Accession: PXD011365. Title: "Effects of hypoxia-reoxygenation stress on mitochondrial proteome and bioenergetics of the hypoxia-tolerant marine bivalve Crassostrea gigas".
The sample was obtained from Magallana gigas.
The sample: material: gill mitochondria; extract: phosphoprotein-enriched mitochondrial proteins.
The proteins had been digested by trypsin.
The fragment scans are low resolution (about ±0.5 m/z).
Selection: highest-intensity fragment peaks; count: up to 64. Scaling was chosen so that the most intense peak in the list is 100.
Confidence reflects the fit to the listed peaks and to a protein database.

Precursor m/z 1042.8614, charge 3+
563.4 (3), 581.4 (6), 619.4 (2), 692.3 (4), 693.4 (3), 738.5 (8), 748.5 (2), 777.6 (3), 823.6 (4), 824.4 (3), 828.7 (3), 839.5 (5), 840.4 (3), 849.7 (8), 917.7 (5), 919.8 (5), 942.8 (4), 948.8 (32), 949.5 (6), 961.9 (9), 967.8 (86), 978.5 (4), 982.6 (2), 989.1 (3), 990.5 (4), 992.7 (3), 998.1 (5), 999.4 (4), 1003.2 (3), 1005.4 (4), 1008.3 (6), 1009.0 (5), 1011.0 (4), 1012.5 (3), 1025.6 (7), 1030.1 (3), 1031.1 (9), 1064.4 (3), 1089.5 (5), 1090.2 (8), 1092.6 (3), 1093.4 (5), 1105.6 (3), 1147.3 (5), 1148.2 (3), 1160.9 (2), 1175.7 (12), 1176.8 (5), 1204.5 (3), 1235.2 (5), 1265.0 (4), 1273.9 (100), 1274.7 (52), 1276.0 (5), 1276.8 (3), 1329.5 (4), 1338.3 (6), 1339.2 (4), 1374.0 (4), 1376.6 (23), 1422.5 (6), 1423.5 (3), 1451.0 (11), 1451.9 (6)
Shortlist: {"LLGPAEPVGDSSGLGVSDGDVVDLEEGSISKK": 0.99}
Chemical formula: C133H220N34O52
Matched intensity: 52%
Bond coverage: 10 of 31
Observed mass: 3125.562 Da
Order not fixed by the main ion series: P4-A5, P7-V8, G9-D10, S11-V16, S17-D23, L24-E25, G27-K32
Annotated peaks: 563.4 (b6-H2O), 581.4 (b6), 619.4 (y6), 748.5 (y7), 777.6 (b8), 839.5 (y16^2), 849.7 (y26^3), 948.8 (y29^3), 949.5 (b10), 961.9 (b21^2 or y30-H2O^3), 967.8 (y30^3), 990.5 (y9), 1175.7 (y24^2), 1273.9 (y26^2), 1338.3 (y27^2), 1451.0 (y30^2)